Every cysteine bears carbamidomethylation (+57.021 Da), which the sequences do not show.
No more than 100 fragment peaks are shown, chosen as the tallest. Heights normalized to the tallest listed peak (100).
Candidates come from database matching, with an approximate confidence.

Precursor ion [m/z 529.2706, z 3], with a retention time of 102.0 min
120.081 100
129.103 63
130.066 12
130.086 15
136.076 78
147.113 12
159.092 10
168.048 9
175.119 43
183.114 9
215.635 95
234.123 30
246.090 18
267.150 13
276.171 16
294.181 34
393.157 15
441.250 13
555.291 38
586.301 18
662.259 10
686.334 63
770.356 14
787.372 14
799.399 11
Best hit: KFFYSNIMNFFK
Conf.: highly likely, 90%
Other possibilities: nothing close
Modified residues: none
Calculated monoisotopic mass: 1584.7799 Da
Mass error: +6.3 ppm
Intensity explained: 68%
Cleavages seen: 8 of 11
Organism: Streptococcus mutans
Fragment annotation: 120.081 imm F | 136.076 imm Y | 129.103 y1-H2O | 686.334 y5 | 555.291 y4 | 294.181 y2 | 586.301 b4 | 246.090 internal MN | 276.171 b2 | 393.157 internal MNF | 130.086 y1-NH3 | 787.372 b6 | 770.356 b6-NH3 | 441.250 y3 | 147.113 y1

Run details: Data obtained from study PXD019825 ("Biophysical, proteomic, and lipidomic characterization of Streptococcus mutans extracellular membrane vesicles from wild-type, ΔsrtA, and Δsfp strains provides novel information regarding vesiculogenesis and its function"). Source species: Streptococcus mutans serotype C. Conditions of this sample: material: cytoplasmic membrane; medium: Terleckyj defined medium; genotype: srtA deletion. The protease used was trypsin. Spectra were acquired on Q Exactive HF.